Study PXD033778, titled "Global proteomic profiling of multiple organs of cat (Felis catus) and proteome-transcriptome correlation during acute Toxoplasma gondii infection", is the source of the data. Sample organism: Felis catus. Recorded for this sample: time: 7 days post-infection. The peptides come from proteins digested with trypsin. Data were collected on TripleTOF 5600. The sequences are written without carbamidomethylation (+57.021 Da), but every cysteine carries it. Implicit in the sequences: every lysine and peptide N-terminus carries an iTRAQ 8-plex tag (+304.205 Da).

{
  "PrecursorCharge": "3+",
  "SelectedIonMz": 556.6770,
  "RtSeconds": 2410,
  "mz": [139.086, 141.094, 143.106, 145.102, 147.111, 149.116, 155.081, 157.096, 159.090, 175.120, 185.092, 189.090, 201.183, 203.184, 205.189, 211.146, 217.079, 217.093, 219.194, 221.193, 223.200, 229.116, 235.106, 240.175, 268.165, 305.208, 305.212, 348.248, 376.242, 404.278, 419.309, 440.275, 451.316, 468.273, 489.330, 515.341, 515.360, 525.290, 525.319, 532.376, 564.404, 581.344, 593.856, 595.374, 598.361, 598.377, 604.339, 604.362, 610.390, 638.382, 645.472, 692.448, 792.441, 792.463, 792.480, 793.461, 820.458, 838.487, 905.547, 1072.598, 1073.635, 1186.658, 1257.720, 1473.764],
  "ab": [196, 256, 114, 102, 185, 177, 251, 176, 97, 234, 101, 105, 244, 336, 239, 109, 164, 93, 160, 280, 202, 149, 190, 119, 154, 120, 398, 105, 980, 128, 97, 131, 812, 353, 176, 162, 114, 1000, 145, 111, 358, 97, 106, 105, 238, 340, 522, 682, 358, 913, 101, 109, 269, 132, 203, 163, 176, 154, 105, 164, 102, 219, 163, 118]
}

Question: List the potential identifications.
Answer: YGLPGLAQLK, near certain, 99%

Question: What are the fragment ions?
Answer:
mz,ion
525.290,b2
638.382,b3
451.316,y1
305.212,whole tag
564.404,y2
610.390,a3
468.273,b1
268.165,internal-GLP
792.463,b5
440.275,a1
692.448,y3
905.547,b6

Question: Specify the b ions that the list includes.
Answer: b1, b2, b3, b5 and b6.

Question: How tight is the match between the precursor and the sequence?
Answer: Calculated m/z: 556.6817; error: -8.4 ppm.

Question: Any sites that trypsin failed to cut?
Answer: Missed sites: 0.